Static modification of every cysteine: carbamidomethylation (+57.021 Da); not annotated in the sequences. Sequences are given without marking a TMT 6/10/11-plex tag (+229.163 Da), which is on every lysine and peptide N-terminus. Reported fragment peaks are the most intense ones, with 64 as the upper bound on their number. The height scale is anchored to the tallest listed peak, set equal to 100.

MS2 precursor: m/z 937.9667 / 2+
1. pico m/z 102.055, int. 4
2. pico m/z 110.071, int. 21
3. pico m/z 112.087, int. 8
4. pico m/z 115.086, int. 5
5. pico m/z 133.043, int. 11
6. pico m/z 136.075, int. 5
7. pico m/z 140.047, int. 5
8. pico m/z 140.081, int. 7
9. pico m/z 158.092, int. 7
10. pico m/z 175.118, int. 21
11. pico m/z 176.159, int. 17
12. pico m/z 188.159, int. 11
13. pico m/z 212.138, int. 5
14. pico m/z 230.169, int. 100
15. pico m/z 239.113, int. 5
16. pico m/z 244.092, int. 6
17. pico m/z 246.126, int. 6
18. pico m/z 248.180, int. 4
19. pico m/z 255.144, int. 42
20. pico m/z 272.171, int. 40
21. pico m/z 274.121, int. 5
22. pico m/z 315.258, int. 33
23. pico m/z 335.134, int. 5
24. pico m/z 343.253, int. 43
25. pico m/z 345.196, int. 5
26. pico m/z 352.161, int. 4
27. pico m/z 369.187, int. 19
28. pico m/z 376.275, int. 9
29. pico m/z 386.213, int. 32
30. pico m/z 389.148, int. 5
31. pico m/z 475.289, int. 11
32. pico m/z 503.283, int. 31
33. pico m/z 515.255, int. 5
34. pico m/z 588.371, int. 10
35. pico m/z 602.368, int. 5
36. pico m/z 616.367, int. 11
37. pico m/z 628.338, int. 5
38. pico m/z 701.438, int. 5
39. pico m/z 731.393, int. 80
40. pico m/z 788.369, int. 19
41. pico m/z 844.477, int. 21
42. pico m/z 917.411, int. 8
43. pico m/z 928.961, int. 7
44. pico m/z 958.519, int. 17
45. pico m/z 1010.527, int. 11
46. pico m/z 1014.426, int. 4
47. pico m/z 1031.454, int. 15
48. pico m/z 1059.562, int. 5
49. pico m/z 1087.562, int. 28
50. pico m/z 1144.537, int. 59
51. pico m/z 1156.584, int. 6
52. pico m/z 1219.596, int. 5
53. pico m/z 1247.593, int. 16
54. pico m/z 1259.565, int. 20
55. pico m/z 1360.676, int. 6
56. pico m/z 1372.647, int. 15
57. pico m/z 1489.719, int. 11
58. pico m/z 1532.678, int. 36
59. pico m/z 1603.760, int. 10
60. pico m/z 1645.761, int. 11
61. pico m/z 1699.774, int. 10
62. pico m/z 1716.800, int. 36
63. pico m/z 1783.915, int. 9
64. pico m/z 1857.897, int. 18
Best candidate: LCLDINECLENPR (very strong)
Elemental formula: C75[13C]4H132N21[15N]O26S2
Calculated monoisotopic mass: 1873.9229 Da
Bonds covered: 12 of 12
Protein match: Uncharacterized protein (NEMVEDRAFT_v1g11770, A7SBY8)
Taxon: Nematostella vectensis
Interpreted peaks: y1 (175.118); y2 (272.171); y3 (386.213); y4 (515.255); y5 (628.338); y6 (788.369); y7 (917.411); y8 (1031.454); y9 (1144.537); y10 (1259.565); y11 (1372.647); y12 (1532.678); b1 (343.253); b2 (503.283); b3 (616.367); b4 (731.393); b5 (844.477); b6 (958.519); b7 (1087.562); b8 (1247.593); b9 (1360.676); b10 (1489.719); b11 (1603.760); y1-NH3 (158.092); y2-NH3 (255.144); y3-NH3 (369.187); y8-NH3 (1014.426); a1 (315.258); a2 (475.289); a3 (588.371); a7 (1059.562); a8 (1219.596); precursor-H2O^2 (928.961); internal-NE (244.092); internal-CL-CO (246.126); internal-CL (274.121); internal-CLD (389.148); imm(E) (102.055); imm(R-NH3) (112.087); imm(C(cam)) (133.043); whole tag (230.169)

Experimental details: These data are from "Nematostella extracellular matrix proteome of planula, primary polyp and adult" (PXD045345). The biological material was derived from Nematostella vectensis. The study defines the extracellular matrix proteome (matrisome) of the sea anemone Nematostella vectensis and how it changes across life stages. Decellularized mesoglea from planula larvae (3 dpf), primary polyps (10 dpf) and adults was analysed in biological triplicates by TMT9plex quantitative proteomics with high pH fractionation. Experimental condition: material: decellularized mesoglea (extracellular matrix). Digest: trypsin. Instrument of acquisition: Q Exactive.